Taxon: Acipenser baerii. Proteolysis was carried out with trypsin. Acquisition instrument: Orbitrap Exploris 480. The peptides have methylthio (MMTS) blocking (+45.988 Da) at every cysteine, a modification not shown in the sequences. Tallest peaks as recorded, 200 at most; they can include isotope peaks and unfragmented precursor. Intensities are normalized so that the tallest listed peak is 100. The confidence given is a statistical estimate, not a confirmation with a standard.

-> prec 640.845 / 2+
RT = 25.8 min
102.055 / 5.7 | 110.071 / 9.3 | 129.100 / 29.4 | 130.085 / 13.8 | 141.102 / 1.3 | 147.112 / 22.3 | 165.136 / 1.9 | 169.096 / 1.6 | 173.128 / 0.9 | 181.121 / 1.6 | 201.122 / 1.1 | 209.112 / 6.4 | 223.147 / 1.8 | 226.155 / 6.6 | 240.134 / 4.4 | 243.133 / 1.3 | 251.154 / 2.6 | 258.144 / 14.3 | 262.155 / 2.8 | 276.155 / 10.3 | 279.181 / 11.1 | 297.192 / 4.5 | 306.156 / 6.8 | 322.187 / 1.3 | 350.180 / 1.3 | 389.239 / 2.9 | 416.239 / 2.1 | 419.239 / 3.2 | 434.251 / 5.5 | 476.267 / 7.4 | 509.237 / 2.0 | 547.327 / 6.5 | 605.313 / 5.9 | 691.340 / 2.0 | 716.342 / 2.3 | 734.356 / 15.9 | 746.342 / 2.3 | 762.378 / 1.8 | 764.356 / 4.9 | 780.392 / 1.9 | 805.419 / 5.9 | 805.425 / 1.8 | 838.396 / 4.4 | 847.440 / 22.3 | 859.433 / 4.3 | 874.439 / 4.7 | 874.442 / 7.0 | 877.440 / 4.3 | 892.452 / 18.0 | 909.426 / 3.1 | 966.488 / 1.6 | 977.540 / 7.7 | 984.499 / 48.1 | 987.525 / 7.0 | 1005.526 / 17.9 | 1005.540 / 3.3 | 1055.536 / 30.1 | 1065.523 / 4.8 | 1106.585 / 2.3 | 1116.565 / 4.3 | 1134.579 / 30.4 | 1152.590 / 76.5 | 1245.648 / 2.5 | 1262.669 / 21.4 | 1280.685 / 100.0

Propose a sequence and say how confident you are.
KPAHIEESLEK (prob. 0.99)

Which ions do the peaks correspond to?
1280.685 -> precursor, 1152.590 -> y10, 984.499 -> y8, 1134.579 -> b10, 1055.536 -> y9, 129.100 -> y1-18, 147.112 -> y1, 847.440 -> y7, 892.452 -> b8, 734.356 -> y6, 258.144 -> y2-18, 130.085 -> y1-17, 279.181 -> b3-18, 276.155 -> y2, 110.071 -> imm. H, 977.540 -> a9, 476.267 -> y4, 874.442 -> b8-18, 987.525 -> b9-18, 306.156 -> internal PAH, 226.155 -> b2, 805.419 -> b7, 605.313 -> y5, 102.055 -> imm. E, 434.251 -> b4, 297.192 -> b3, 1116.565 -> b10-18, 1005.540 -> b9, 419.239 -> internal PAHI, 389.239 -> y3, 1106.585 -> a10, 716.342 -> y6-18, 416.239 -> b4-18, 509.237 -> internal HIEE, 966.488 -> y8-18, 169.096 -> internal PA, 141.102 -> internal PA-28, 243.133 -> internal IE, 322.187 -> internal AHI, 201.122 -> internal SL, 173.128 -> internal SL-28

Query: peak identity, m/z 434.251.
At m/z 434.251: b4, corresponding to the first 4 residues (KPAH), charge 1+.